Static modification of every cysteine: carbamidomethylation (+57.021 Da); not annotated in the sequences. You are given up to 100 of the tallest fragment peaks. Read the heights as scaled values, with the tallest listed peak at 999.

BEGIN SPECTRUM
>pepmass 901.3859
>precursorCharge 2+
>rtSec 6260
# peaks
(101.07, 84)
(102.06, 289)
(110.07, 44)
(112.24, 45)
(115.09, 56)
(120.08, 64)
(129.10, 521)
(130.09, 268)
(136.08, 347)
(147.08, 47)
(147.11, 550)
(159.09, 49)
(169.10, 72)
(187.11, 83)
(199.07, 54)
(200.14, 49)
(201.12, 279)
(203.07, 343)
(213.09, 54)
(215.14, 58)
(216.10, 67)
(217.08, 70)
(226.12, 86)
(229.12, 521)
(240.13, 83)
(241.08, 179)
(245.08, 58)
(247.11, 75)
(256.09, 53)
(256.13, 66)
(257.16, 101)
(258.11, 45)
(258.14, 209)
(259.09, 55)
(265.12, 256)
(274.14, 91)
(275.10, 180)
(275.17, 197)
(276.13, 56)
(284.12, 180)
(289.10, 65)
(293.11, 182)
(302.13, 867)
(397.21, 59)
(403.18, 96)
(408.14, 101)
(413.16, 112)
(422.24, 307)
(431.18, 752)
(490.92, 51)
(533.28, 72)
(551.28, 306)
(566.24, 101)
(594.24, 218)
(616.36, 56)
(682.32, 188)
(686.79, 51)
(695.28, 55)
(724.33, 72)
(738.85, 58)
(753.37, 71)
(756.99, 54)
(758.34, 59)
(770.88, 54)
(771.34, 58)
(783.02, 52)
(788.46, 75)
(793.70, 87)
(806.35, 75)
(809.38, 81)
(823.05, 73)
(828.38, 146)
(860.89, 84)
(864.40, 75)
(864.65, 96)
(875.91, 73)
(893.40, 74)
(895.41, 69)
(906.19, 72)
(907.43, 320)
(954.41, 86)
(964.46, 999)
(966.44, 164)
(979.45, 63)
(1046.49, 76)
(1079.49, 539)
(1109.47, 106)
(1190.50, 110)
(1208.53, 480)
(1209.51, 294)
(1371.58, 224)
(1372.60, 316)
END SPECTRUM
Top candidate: SDVEYEN[Deamidated]GPQMEFQK (firm)
PTMs: deamidation on N7 | Formula: C77H112N18O30S | Calculated mass: 1800.7512 Da | Error: +3.3 ppm | Species: Homo sapiens | Precursor neutral mass: 1800.757 Da | Order not shown by the fragments: S1-D2, P9-Q10
Explained peaks:
101.07 Imm-Q
102.06 Imm-E
120.08 Imm-F
129.10 y1-H2O
130.09 y1-NH3
136.08 Imm-Y
147.11 y1
201.12 int. VE-CO
203.07 b2
217.08 int. EN[Deamidated]-CO
226.12 int. PQ
229.12 int. VE
245.08 int. EN[Deamidated]
257.16 y2-H2O
258.14 y2-NH3
265.12 int. EY-CO
274.14 a3
275.10 int. EY-H2O
275.17 y2
276.13 int. FQ
284.12 b3-H2O
293.11 int. EY
302.13 b3
403.18 a4
408.14 int. YEN[Deamidated]
413.16 b4-H2O
422.24 y3
431.18 b4
533.28 y4-H2O
551.28 y4
566.24 a5
594.24 b5
682.32 y5
907.43 y7
964.46 y8
1079.49 y9
1190.50 y10-H2O
1208.53 y10
1371.58 y11

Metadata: Material from Homo sapiens was analysed. Sample conditions: material: colorectal tissue, microdissected cells (FFPE); clinical group: adenoma. enzyme=trypsin. Fragmentation mode: HCD.